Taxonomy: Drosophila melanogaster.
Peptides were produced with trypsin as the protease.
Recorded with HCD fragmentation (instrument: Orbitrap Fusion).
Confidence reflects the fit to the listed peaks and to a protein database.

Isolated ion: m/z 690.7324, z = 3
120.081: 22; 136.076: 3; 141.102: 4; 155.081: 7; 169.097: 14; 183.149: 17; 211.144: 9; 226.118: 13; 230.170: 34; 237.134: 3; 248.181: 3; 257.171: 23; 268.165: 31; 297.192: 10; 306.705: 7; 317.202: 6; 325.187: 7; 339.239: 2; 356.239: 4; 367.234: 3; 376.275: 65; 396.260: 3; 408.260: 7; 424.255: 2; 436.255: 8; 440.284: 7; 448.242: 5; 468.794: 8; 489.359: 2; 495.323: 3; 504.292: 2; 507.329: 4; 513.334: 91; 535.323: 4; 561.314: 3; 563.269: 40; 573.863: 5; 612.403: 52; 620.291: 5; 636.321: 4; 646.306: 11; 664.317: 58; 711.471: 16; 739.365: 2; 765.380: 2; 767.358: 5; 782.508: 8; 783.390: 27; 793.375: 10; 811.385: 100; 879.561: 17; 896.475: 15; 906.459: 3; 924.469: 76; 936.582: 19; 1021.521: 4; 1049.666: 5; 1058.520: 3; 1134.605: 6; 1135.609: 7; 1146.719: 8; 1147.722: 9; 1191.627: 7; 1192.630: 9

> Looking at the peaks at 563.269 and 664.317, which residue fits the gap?
A difference of 101.048 is observed; it matches threonine (T), residue mass 101.048.

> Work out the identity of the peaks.
376.275 → y1 +K[+229.1629]
513.334 → y2 +H
257.171 → y2(2+)
612.403 → y3 +V
306.705 → y3(2+)
711.471 → y4 +V
356.239 → y4(2+)
782.508 → y5 +A
879.561 → y6 +P
440.284 → y6(2+)
936.582 → y7 +G
468.794 → y7(2+)
1049.666 → y8 +L
1146.719 → y9 +P
573.863 → y9(2+)
317.202 → b1 +[+229.1629]-S
448.242 → b2 +M
563.269 → b3 +D
664.317 → b4 +T
811.385 → b5 +F
924.469 → b6 +L
1021.521 → b7 +P
1134.605 → b8 +L
1191.627 → b9 +G
495.323 → y2-18
646.306 → b4-18
793.375 → b5-18
906.459 → b6-18
636.321 → a4
783.390 → a5
896.475 → a6
141.102 → int. PA-28
155.081 → int. GP
169.097 → int. PA
183.149 → int. LP-28
211.144 → int. LP
226.118 → int. GPA
237.134 → int. VH
268.165 → int. PLG
325.187 → int. GPAV
367.234 → int. PAVV
436.255 → int. PLGPA
504.292 → int. PAVVH
535.323 → int. PLGPAV
120.081 → imm(F)
230.170 → tag ion
1135.609 → b8 iso1
1147.722 → y9 iso1
1192.630 → b9 iso1

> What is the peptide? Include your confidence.
[+229.1629]-SMDTFLPLGPAVVHK[+229.1629]
Confidence: 0.99
Also possible: none

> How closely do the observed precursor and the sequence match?
We calculate m/z 690.7322, so the error is +0.2 ppm.

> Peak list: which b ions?
b1, b2, b3, b4, b5, b6, b7, b8 and b9.